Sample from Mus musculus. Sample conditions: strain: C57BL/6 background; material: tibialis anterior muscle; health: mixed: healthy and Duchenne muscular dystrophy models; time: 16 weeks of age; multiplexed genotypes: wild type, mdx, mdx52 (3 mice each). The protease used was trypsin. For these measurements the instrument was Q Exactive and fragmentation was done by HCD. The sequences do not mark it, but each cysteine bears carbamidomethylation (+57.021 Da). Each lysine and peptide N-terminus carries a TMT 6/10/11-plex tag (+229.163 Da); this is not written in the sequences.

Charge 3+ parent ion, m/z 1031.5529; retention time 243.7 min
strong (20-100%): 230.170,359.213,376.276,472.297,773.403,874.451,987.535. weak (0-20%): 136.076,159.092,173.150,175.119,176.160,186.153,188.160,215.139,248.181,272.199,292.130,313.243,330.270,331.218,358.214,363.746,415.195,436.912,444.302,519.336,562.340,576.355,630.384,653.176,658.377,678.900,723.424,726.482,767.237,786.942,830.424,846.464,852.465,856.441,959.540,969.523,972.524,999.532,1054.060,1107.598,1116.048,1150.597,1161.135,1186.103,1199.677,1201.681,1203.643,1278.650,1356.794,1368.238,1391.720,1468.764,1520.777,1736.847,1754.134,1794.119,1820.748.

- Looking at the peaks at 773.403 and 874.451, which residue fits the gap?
  A gap of 101.048 fits threonine (T), residue mass 101.048.

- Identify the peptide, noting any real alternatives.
  ELWDTLYQLETDKFEFGE[+14.0157]K
Match confidence: 90%
Next best: none

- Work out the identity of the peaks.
    376.276 y1
  519.336 y2
  576.355 y3
  723.424 y4
  852.465 y5
  999.532 y6
  1356.794 y7
  678.900 y7 2+
  786.942 y9 2+
  359.213 b1
  472.297 b2
  658.377 b3
  773.403 b4
  874.451 b5
  987.535 b6
  1150.597 b7
  1278.650 b8
  1520.777 b10
  1736.847 b12
  856.441 b5-H2O
  969.523 b6-H2O
  331.218 a1
  444.302 a2
  630.384 a3
  846.464 a5
  959.540 a6
  215.139 TL internal
  292.130 YQ internal
  415.195 LWD internal
  136.076 Imm-Y
  159.092 Imm-W
  230.170 tag ion

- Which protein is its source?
  Troponin T, fast skeletal muscle (Tnnt3, Q9QZ47), residues 216 to 234.

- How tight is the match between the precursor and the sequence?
  theoretical_mz=1031.5527; error=+0.2 ppm.

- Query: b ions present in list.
  b1, b2, b3, b4, b5, b6, b7, b8, b10 and b12.